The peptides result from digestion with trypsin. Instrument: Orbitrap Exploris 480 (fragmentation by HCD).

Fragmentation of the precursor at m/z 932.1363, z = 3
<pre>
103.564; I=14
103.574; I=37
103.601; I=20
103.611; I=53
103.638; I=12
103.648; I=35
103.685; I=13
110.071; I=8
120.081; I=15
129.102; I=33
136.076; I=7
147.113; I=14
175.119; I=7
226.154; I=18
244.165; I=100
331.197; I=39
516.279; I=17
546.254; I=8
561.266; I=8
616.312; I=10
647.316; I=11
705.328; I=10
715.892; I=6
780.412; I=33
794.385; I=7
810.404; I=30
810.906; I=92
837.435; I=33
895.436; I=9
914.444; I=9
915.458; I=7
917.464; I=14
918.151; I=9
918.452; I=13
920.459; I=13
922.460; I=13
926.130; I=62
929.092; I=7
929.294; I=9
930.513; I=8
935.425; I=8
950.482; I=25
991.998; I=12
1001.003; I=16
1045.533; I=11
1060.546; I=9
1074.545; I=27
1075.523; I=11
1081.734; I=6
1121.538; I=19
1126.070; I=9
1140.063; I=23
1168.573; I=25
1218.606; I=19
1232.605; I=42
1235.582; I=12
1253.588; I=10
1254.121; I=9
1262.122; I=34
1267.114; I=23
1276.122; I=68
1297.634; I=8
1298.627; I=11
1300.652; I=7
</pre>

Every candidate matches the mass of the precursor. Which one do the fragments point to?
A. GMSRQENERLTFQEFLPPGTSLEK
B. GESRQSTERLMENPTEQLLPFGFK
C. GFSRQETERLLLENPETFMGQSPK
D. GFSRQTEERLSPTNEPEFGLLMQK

GFSRQETERLLLENPETFMGQSPK (C).

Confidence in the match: 99%
Labelled peaks: 120.081 (imm. F); 129.102 (y(1)-18); 147.113 (y(1)); 226.154 (y(2)-18); 244.165 (y(2)); 331.197 (y(3)); 516.279 (y(5)); 561.266 (y(10)^2+); 647.316 (y(6)); 705.328 (b(6)); 715.892 (b(12)^2+); 780.412 (b(13)^2+); 794.385 (y(7)); 837.435 (b(14)^2+); 895.436 (y(8)); 926.130 (parent-18^3+); 935.425 (b(8)); 950.482 (b(16)^2+); 991.998 (b(17)-18^2+); 1001.003 (b(17)^2+); 1045.533 (y(18)^2+); 1074.545 (b(18)^2+); 1121.538 (y(10)); 1140.063 (b(19)^2+); 1168.573 (b(20)^2+); 1232.605 (b(21)^2+); 1235.582 (y(11)); 1267.114 (b(22)-18^2+); 1276.122 (b(22)^2+); 1300.652 (b(11)-17)